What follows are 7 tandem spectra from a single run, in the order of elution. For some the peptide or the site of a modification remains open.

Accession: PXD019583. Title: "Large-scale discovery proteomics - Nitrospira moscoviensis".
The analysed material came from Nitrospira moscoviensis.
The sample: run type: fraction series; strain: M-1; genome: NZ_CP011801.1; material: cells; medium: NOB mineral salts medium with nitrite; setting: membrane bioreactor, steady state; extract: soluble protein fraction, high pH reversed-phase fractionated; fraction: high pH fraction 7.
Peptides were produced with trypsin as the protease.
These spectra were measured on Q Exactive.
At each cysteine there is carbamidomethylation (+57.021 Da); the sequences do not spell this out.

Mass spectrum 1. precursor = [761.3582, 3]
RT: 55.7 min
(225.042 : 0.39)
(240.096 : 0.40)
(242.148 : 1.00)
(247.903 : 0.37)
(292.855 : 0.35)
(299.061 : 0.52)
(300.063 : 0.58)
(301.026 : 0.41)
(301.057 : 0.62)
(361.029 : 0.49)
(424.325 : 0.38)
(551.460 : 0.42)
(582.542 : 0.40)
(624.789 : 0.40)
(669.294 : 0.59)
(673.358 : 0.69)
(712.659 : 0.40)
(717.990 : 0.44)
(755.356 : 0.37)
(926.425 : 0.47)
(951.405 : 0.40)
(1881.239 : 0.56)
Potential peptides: none found
Observed mass: 2281.053 Da

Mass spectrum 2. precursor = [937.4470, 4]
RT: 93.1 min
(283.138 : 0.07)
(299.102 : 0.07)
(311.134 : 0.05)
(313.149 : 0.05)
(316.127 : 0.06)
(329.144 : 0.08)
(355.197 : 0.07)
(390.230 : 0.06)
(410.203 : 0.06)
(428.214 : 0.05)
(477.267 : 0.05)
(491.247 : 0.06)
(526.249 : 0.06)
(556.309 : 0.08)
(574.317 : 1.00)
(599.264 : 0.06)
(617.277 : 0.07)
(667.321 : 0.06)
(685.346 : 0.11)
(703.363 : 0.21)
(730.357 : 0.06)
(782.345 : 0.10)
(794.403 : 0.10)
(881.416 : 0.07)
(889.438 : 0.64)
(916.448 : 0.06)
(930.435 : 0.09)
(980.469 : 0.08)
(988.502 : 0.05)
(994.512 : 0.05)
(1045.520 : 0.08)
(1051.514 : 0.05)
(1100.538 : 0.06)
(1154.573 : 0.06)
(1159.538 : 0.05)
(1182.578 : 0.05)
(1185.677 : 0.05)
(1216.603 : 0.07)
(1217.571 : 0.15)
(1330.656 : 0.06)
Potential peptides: none found
Observed mass: 3745.759 Da

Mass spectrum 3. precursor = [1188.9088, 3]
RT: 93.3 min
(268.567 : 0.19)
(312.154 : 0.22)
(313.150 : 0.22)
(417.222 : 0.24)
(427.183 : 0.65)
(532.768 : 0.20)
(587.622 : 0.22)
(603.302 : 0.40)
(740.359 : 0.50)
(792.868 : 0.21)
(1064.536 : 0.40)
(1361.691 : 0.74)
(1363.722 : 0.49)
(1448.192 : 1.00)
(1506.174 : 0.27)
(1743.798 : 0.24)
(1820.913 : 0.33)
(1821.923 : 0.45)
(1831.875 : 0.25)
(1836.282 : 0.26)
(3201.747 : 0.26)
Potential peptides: unidentified
Observed mass: 3563.705 Da

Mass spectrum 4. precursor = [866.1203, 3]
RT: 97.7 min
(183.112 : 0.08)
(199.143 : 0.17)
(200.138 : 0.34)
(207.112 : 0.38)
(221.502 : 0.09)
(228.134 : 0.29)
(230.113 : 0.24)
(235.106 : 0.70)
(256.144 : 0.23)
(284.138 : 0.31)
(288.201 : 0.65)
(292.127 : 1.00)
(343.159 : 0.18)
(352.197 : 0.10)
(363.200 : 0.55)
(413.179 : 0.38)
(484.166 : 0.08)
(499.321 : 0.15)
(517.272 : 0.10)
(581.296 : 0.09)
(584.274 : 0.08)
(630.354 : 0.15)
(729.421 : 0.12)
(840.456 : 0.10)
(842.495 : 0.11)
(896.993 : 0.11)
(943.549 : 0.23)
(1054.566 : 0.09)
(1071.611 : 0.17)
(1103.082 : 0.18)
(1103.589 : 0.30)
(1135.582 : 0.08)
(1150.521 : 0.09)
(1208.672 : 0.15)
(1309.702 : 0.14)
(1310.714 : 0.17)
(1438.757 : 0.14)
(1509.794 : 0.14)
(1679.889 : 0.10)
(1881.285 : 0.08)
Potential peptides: no confident match
Observed mass: 2595.339 Da

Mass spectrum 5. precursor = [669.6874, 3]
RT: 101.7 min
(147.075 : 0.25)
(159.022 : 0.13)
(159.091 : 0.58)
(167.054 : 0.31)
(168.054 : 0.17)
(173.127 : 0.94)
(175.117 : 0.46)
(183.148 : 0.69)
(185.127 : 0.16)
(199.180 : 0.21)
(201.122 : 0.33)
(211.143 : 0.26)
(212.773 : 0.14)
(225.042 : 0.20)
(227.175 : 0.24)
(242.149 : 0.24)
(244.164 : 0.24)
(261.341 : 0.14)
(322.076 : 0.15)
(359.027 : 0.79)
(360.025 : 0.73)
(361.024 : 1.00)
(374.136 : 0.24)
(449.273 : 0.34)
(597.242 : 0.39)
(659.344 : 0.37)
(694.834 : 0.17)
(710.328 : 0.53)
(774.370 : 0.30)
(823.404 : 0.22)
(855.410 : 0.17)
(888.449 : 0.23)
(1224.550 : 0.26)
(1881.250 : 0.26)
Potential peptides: not identified
Observed mass: 2006.040 Da

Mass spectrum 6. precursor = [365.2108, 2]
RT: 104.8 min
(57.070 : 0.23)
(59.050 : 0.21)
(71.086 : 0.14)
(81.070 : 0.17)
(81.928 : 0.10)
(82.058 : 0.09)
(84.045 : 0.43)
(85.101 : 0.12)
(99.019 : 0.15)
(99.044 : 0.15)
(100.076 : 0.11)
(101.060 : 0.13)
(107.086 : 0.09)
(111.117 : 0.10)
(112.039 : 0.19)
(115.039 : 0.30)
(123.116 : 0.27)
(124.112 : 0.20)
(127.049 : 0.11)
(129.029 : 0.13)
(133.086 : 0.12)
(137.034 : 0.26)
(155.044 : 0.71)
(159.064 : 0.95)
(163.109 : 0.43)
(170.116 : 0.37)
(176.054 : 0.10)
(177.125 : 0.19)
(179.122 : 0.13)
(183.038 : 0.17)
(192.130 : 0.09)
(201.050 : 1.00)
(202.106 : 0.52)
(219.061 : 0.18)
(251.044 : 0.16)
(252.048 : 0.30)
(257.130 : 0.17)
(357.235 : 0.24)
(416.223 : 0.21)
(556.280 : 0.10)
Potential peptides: unidentified
Observed mass: 728.407 Da

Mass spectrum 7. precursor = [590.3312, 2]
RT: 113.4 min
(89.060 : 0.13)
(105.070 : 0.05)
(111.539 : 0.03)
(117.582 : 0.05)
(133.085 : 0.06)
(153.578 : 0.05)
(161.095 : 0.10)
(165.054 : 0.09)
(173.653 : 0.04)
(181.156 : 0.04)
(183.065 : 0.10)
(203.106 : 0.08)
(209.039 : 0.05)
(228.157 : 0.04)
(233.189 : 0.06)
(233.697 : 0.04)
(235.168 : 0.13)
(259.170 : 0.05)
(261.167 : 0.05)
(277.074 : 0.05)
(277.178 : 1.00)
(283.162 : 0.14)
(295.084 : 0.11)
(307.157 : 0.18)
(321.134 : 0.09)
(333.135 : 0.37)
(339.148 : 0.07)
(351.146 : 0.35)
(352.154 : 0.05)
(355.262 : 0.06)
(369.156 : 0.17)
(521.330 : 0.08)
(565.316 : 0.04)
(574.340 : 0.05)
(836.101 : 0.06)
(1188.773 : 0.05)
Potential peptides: unassigned
Observed mass: 1178.648 Da